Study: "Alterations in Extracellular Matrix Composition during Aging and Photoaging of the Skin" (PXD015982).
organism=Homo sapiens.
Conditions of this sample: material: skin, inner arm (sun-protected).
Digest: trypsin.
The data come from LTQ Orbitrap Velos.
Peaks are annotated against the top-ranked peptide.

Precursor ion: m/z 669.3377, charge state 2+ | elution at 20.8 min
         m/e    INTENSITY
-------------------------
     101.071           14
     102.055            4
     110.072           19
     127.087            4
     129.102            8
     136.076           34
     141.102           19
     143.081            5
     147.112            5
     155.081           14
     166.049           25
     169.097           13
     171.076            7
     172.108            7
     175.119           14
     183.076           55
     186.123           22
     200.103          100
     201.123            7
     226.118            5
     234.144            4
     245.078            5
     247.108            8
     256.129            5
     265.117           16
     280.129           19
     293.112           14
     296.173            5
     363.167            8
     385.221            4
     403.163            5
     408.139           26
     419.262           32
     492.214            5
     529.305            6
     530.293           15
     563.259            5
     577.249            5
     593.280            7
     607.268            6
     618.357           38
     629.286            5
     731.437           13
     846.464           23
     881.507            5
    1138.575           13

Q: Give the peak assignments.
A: y1 +K (147.11); y2 +S (234.14); y3 +K(cam) (419.26); y5 +AQ (618.36); y6 +I (731.44); y7 +D (846.46); y9 +YE (1138.58); b2 +AQ (200.10); b3 +Y (363.17); b4 +E (492.21); y1-18 (129.10); y4-18 (529.31); y4-17 (530.29); b2-17 (183.08); a2 (172.11); int. ED (245.08); int. YE-28 (265.12); int. YE (293.11); int. AQK(cam) (385.22); int. YED (408.14); immonium Q (101.07); immonium E (102.06); immonium Y (136.08)

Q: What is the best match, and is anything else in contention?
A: AQYEDIAQK(cam)SK [fairly high, 90%]

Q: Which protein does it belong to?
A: Keratin, type II cytoskeletal 1 (KRT1, P04264), residues 356 to 366.

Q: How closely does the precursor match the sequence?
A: Computed m/z 669.3384, giving -1.1 ppm error.

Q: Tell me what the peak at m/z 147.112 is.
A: m/z 147.112 is y1: the last residue (K), charge 1+.